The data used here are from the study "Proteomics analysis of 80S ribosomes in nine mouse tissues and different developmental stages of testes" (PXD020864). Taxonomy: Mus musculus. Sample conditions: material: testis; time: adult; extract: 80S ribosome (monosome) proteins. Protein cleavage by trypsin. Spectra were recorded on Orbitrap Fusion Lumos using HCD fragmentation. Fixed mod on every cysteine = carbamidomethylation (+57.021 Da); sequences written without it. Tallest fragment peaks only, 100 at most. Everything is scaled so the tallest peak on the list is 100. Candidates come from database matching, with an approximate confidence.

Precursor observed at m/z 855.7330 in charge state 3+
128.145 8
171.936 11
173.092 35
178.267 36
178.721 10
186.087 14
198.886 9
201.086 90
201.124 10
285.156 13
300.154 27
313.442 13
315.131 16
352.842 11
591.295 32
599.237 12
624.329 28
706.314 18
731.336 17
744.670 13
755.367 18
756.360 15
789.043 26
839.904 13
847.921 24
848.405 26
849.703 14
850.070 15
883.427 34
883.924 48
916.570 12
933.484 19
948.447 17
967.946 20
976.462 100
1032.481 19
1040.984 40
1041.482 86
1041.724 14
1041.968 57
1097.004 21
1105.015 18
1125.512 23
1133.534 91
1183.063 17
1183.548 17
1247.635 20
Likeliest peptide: AEVGQEGEAGQFDGEKVKDGQCVK
Est. probability: 99%
Modified residues: only the fixed ones; Molecular formula: C106H169N31O41S; Theoretical neutral mass: 2564.1813 Da; Protein: A-kinase anchor protein 12 (Akap12, Q9WTQ5); Position in protein: 1227-1250; Organism: Mus musculus; Precursor neutral mass: 2564.177 Da; Order not shown by the fragments: A1-E2, G7-E8, G10-Q11, F12-D13, G14-K16, V17-K18, G20-K24
Identified fragments: {"y5": 591.295, "y6": 706.314, "y8": 933.484, "y11": 1247.635, "y11^2": 624.329, "y13^2": 755.367, "y15^2": 847.921, "y16^2": 883.427, "y18^2": 976.462, "y19^2": 1040.984, "y20^2": 1105.015, "y21^2": 1133.534, "y22^2": 1183.063, "y22^3": 789.043, "b2": 201.086, "b3": 300.154, "y18-NH3^2": 967.946, "y19-NH3^2": 1032.481, "a2": 173.092, "precursor-NH3^3": 850.070, "GQ internal": 186.087, "VGQ internal": 285.156, "GQE internal": 315.131, "y16^2 isotope": 883.924, "y19^2 isotope": 1041.482}